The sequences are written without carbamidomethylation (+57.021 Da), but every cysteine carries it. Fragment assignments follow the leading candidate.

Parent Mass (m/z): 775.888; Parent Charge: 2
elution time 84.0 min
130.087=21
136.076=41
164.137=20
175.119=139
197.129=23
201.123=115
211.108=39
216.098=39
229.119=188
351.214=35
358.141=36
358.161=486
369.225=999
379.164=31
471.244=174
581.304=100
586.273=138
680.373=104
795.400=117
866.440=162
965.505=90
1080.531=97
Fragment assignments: 175.119: y1 +R, 369.225: y3 +PP, 581.304: y5 +PD, 680.373: y6 +V, 795.400: y7 +D, 866.440: y8 +A, 965.505: y9 +V, 1080.531: y10 +D, 229.119: b2 +[Formyl]-TV, 358.161: b3 +E, 471.244: b4 +L, 586.273: b5 +D, 351.214: y3-H2O, 211.108: b2-H2O, 201.123: a2, 197.129: internal VP
Shortlist:
- [Formyl]-TVELDVADVPDPPR (confidence 85%)
Formula: C67H107N17O25
Intensity explained: 94%
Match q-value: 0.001
Protein match: Titin (Ttn, A2ASS6)
Protein positions: 32902-32915
Protein's organism: Mus musculus
Order not fixed by the main ion series: T1-V2, P10-D11

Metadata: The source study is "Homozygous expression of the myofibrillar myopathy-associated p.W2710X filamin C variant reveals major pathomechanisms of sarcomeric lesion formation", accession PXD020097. Material from Mus musculus was analysed. Conditions of this sample: material: soleus muscle fiber sarcoplasm, laser-microdissected; extract: tryptic digest. Enzyme used for proteolysis: trypsin. Analysis was carried out on Q Exactive.